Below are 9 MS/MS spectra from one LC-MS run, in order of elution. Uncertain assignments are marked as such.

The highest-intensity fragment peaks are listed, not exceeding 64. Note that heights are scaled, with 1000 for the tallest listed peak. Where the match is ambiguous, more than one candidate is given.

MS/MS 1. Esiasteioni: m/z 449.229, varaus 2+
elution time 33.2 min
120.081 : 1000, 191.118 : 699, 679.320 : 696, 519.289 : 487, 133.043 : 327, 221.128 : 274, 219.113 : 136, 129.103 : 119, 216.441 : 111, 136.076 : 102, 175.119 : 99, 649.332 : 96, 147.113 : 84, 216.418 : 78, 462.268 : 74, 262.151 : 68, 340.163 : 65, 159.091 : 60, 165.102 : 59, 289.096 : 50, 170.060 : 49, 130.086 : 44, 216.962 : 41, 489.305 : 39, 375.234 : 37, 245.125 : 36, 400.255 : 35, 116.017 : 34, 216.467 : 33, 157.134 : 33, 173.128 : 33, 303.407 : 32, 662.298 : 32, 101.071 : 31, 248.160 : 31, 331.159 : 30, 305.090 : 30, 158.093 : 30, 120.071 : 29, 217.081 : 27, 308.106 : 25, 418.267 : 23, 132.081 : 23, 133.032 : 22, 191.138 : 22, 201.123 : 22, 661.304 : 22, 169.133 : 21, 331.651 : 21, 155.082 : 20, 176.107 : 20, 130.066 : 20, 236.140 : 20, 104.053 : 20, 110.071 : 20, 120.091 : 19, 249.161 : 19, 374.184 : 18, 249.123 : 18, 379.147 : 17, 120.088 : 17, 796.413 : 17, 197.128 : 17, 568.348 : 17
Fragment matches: 120.081: Imm-F, 129.103: y1-H2O, 130.086: y1-NH3, 133.043: Imm-C(cam), 147.113: y1, 201.123: y4-NH3^2, 221.128: a2, 248.160: y2, 249.123: b2, 289.096: int C(+57.02)AG, 379.147: int FC(+57.02)A, 400.255: y4-H2O, 418.267: y4, 489.305: y5, 649.332: y6
Sequences that fit:
#1 TFC(+57.02)AGLTK (90%)
Formula: C39H64N10O12S | Matched intensity: 37% | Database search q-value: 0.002 | From protein: Haptoglobin (Hp, Q61646)

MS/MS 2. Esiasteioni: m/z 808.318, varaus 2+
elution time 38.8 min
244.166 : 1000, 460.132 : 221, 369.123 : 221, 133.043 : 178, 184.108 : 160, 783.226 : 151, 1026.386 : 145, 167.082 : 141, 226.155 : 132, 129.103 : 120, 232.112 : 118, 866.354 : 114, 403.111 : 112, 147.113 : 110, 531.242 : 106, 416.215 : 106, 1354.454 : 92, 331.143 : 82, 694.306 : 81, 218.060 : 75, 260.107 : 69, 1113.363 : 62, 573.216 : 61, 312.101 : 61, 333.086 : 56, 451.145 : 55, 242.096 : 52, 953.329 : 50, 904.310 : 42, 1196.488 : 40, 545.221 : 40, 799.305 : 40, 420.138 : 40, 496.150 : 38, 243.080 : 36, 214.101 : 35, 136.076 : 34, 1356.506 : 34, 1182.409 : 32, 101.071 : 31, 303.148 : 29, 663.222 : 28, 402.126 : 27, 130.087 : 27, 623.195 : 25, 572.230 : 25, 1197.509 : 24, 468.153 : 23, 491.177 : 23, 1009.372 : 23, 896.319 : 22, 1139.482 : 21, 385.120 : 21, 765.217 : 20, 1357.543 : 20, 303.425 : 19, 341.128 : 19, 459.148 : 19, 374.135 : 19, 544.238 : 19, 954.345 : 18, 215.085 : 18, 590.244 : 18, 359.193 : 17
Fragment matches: 101.071: a1, 129.103: y1-H2O, 130.087: y1-NH3, 133.043: Imm-C(cam), 136.076: Imm-Y, 147.113: y1, 218.060: int C(+57.02)G, 226.155: y2-H2O, 232.112: a2, 242.096: b2-H2O, 243.080: b2-NH3, 244.166: y2, 260.107: b2, 331.143: int C(+57.02)GL, 333.086: int C(+57.02)GD, 359.193: y3, 402.126: b3-H2O, 403.111: b3-NH3, 416.215: y4, 420.138: b3, 451.145: int GDYN(+0.98), 459.148: b4-H2O, 460.132: b4-NH3, 491.177: int C(+57.02)GLC(+57.02), 496.150: int C(+57.02)GDY, 531.242: y5, 572.230: b5-H2O, 573.216: b5-NH3, 590.244: b5, 694.306: y6, 799.305: p-H2O^2, 866.354: y8, 904.310: b8-H2O, 1026.386: y9, 1182.409: b10-H2O, 1196.488: y11, 1354.454: b12-H2O
Sequences that fit:
#1 QMC(+57.02)GLC(+57.02)GDYN(+0.98)GDPK (99%)
Formula: C64H98N18O25S3 | Matched intensity: 73% | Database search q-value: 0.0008 | From protein: Mucin-2 (Fcgbp, E9Q9C6)

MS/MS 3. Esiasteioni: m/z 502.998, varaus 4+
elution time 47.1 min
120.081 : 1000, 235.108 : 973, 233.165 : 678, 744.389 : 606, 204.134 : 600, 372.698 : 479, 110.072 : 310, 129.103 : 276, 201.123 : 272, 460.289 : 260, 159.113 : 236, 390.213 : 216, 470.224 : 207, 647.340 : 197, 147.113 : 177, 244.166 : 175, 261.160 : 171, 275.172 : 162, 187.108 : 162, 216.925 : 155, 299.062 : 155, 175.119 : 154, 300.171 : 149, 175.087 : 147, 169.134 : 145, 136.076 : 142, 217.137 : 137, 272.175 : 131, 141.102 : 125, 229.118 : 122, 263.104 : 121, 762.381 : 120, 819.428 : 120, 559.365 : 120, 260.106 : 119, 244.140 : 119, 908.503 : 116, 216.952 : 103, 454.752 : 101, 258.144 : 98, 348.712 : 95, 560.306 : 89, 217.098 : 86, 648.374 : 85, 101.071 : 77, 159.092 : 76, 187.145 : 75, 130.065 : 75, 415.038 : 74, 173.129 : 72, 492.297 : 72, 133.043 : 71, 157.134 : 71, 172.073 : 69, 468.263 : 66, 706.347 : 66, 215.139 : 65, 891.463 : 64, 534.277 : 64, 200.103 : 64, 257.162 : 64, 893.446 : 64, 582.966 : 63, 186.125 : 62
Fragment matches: 101.071: Imm-Q, 110.072: Imm-H, 120.081: Imm-F, 133.043: Imm-C(cam), 175.119: y1, 235.108: a2, 244.140: y2-H2O, 263.104: b2, 348.712: y6^2, 454.752: y8^2, 460.289: y4, 559.365: y5, 582.966: y16^3, 891.463: y8-NH3, 908.503: y8
Sequences that fit:
#1 DFASC(+57.02)HLAQAPN(+0.98)HVVVSR (75%)

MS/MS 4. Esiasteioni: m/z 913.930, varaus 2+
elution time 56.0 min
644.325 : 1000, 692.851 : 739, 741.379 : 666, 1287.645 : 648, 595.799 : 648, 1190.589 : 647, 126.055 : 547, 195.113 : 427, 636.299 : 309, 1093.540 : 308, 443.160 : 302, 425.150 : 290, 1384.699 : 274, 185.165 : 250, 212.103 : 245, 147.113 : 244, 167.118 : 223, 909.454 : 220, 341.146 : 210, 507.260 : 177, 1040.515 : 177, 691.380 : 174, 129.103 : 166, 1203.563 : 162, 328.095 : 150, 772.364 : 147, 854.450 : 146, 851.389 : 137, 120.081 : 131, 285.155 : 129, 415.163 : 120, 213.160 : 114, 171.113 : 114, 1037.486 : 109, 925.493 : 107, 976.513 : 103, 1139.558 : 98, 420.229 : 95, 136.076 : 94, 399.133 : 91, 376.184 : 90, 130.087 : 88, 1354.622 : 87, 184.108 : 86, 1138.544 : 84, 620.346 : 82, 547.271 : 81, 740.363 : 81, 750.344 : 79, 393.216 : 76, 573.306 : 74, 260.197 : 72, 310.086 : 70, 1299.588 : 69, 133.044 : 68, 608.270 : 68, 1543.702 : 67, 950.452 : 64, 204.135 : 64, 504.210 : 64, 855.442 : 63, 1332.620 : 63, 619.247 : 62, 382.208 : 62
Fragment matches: 129.103: y1-H2O, 130.087: y1-NH3, 133.044: Imm-C(cam), 136.076: Imm-Y, 147.113: y1, 167.118: int PP-CO, 195.113: int PP, 260.197: y2, 328.095: b3-H2O, 393.216: int TPPP, 415.163: a4, 420.229: y3, 425.150: b4-H2O, 443.160: b4, 547.271: y9^2, 573.306: int PPPPPS, 595.799: y10^2, 644.325: y11^2, 692.851: y12^2, 741.379: y13^2, 909.454: y7, 1093.540: y9, 1190.589: y10, 1287.645: y11, 1384.699: y12
Sequences that fit:
#1 C(+39.99)TTPPPPPSPTYQC(+57.02)LK (70%)

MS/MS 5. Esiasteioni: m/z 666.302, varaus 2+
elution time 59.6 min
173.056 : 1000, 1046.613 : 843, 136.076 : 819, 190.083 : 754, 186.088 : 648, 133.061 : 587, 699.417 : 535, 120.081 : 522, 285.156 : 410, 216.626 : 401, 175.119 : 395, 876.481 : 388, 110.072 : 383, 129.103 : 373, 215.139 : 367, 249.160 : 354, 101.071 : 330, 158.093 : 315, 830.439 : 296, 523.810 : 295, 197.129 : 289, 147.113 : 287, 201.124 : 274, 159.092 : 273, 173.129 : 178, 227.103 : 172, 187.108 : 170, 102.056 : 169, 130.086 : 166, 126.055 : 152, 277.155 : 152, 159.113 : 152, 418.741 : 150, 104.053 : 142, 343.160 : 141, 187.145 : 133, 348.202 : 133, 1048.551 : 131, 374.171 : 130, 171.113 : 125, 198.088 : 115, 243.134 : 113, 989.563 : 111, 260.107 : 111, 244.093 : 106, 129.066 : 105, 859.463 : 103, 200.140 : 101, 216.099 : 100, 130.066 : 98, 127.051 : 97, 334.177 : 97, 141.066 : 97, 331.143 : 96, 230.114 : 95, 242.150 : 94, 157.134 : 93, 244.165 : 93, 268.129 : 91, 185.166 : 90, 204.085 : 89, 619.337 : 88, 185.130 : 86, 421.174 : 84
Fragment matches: 101.071: Imm-Q, 102.056: Imm-E, 104.053: Imm-M, 133.061: y1, 136.076: Imm-Y, 173.056: y2-NH3, 190.083: y2, 242.150: int LGA, 249.160: a2, 277.155: b2, 334.177: b3, 421.174: int GAEY
Sequences that fit:
#1 YLGAEYMQSVGN (45%)

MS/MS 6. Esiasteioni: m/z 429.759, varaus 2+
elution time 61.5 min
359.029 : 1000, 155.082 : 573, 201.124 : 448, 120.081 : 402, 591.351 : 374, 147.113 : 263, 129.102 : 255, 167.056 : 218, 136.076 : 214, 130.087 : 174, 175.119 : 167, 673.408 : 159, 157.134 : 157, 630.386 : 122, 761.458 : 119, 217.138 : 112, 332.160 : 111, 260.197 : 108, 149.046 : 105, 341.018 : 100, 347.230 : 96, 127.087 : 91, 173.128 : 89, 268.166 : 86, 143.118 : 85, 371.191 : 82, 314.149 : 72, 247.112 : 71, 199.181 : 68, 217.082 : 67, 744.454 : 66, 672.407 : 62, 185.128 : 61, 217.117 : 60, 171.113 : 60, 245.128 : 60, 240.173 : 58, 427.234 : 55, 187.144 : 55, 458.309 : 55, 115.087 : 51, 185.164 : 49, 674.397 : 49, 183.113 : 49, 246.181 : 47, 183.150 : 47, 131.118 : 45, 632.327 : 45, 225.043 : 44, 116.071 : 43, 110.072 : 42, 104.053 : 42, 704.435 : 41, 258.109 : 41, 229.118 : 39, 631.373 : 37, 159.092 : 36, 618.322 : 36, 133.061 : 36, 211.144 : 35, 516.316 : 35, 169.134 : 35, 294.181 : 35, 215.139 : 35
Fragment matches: 120.081: Imm-F, 127.087: a2, 129.102: y1-H2O, 130.087: y1-NH3, 147.113: y1, 155.082: b2, 240.173: a3, 260.197: y2, 268.166: b3, 314.149: int PFS-H2O, 332.160: int PFS, 347.230: y3, 591.351: y5, 704.435: y6, 761.458: y7
Sequences that fit:
#1 PGIPFSIK (99%)
Formula: C42H67N9O10 | Matched intensity: 37% | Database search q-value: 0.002

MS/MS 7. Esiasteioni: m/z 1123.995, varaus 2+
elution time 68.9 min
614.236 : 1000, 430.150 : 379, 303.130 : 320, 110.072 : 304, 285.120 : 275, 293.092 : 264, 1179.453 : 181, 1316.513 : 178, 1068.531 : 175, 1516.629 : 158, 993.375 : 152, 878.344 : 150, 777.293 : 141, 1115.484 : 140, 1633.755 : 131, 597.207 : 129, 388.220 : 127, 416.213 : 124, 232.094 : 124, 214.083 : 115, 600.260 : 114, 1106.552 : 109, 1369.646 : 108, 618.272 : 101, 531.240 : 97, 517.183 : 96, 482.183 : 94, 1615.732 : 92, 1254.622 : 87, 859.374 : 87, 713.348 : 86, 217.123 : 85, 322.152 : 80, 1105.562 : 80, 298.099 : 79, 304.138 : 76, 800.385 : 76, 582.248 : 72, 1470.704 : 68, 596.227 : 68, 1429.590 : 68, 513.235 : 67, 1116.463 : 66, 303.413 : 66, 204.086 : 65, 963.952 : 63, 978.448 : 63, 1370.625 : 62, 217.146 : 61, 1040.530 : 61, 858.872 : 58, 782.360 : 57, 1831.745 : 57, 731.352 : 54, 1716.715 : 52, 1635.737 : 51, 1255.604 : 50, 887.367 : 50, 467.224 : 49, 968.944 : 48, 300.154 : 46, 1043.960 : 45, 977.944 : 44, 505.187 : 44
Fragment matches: 110.072: Imm-H, 214.083: b3-H2O, 232.094: b3, 285.120: b4-H2O, 293.092: y2, 298.099: int HC(+57.02), 300.154: int AID, 303.130: b4, 304.138: int PSH-H2O, 322.152: int PSH, 388.220: a5, 416.213: b5, 430.150: y3, 482.183: int PSHC(+57.02), 513.235: b6-H2O, 517.183: y4, 531.240: b6, 596.227: y5-H2O, 597.207: y5-NH3, 600.260: b7-H2O, 614.236: y5, 618.272: b7, 713.348: b8-H2O, 731.352: b8, 777.293: y6, 800.385: b9-H2O, 858.872: y14^2, 859.374: y14^2 13C, 878.344: y7, 968.944: b18-H2O^2, 977.944: b18^2, 978.448: b18^2 13C, 993.375: y8, 1040.530: a11, 1068.531: b11, 1115.484: p-NH3^2, 1179.453: y9, 1254.622: b12, 1316.513: y10, 1369.646: b13, 1429.590: y11, 1470.704: b14, 1516.629: y12, 1615.732: b15-H2O, 1633.755: b15, 1716.715: y14, 1831.745: y15
Sequences that fit:
#1 SGSAIDSISLHWDTYPSHC(+57.02)N (99%)
Formula: C96H139N27O34S | Matched intensity: 86% | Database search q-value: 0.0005 | From protein: Zymogen granule membrane protein 16 (Zg16, Q8K0C5)

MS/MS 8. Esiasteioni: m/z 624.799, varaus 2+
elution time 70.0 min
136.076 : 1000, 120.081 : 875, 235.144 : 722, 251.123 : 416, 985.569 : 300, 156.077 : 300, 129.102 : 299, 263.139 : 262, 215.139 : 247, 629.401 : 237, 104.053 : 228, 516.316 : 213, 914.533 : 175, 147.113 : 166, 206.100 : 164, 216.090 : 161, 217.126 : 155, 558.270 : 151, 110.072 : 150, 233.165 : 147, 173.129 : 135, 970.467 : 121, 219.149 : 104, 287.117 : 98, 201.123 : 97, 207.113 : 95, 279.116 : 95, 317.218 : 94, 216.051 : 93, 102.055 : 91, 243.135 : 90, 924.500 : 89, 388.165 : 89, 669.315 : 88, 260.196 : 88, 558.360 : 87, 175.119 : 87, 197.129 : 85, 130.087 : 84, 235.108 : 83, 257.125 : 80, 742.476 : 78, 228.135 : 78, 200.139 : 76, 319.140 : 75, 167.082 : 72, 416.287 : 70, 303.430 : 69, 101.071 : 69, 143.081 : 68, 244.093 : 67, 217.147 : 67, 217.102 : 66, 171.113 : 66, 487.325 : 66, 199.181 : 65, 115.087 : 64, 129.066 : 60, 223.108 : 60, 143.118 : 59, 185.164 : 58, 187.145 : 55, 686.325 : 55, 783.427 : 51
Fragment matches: 101.071: Imm-Q, 104.053: Imm-M, 110.072: Imm-H, 120.081: Imm-F, 156.077: y1, 251.123: a2, 279.116: b2, 287.117: y2, 319.140: int FGN, 388.165: y3, 558.270: y5, 686.325: y6
Sequences that fit:
#1 MFGNLQGLTMH (85%)
Formula: C54H85N15O15S2 | Matched intensity: 26% | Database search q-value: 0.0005

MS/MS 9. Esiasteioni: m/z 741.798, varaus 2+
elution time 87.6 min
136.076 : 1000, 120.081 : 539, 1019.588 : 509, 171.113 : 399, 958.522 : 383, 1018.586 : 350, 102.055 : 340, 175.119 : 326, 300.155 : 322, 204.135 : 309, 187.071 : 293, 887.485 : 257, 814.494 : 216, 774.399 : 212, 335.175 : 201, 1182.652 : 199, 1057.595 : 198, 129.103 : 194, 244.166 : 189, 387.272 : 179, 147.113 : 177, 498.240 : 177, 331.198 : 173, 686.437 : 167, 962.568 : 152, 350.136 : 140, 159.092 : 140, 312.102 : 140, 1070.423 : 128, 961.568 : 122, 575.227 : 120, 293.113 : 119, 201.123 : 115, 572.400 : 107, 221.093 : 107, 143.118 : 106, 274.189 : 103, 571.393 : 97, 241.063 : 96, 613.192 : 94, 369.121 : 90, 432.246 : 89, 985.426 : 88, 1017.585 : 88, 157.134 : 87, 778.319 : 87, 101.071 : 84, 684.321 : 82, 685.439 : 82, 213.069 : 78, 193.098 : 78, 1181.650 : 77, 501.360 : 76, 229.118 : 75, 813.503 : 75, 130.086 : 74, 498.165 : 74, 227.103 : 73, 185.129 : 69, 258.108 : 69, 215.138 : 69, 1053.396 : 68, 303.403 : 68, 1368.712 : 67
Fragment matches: 102.055: Imm-E, 129.103: y1-H2O, 130.086: y1-NH3, 136.076: Imm-Y, 147.113: y1, 159.092: Imm-W, 204.135: y2, 213.069: a2, 241.063: b2, 258.108: int AGE, 312.102: b3, 335.175: y3, 369.121: b4, 498.165: b5, 498.240: y4, 613.192: b6, 684.321: y5, 985.426: y7
Sequences that fit:
#1 C(+39.99)PAGEDWWYMGK (75%)

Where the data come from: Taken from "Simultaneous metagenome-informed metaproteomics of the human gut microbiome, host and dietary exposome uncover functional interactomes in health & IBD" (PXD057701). Organisms in this study: Homo sapiens and Mus musculus. Enzyme used for proteolysis: trypsin. Spectra were acquired by HCD fragmentation.